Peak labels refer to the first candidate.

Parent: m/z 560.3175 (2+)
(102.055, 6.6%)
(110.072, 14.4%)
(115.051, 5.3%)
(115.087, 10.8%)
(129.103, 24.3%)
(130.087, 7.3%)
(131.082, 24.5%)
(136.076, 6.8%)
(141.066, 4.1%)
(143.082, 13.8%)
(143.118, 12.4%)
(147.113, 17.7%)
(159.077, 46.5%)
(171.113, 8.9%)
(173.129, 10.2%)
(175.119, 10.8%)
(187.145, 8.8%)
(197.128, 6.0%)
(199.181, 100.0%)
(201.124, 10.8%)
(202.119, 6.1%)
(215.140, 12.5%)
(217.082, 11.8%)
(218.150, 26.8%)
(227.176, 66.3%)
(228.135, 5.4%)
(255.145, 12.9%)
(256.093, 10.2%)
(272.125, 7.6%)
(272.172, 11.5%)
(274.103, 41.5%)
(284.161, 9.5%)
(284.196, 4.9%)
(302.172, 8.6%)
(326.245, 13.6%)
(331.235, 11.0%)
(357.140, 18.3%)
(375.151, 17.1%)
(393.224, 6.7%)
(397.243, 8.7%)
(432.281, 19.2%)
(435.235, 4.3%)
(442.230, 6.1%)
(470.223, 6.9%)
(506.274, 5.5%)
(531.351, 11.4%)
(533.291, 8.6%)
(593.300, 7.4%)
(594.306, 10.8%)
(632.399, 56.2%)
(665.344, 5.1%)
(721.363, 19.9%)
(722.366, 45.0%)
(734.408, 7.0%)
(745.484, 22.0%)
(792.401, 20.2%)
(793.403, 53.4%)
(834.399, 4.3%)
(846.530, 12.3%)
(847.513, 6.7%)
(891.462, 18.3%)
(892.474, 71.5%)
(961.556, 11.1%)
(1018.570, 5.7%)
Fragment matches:
- y1, 147.113
- y2, 218.150
- y3, 331.235
- y4, 432.281
- y5, 531.351
- y6, 632.399
- y7, 745.484
- y8, 846.530
- y9, 961.556
- y10, 1018.570
- b2, 159.077
- b3, 274.103
- b4, 375.151
- y1-H2O, 129.103
- y1-NH3, 130.087
- y2-NH3, 201.124
- b2-H2O, 141.066
- b3-H2O, 256.093
- b4-H2O, 357.140
- b5-H2O, 470.223
- a2, 131.082
- TVT-H2O internal, 284.161
- TVT internal, 302.172
Ranking:
  TGDTITVTIAK (0.99)
PTMs: none | Chemical formula: C48H86N12O18 | Species: Bacillus subtilis | Neutral mass: 1118.620 Da | Residues the ladder does not order: none

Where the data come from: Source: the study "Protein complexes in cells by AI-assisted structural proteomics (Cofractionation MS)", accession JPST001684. Sample source (organism): Bacillus subtilis subsp. subtilis str. 168. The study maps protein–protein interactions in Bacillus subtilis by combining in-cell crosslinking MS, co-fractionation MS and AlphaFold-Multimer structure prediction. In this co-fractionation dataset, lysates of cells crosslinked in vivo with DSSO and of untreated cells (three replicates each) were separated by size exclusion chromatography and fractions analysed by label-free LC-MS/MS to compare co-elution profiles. Conditions of this sample: strain: 168. Enzyme used for proteolysis: trypsin. Data were collected on Q Exactive.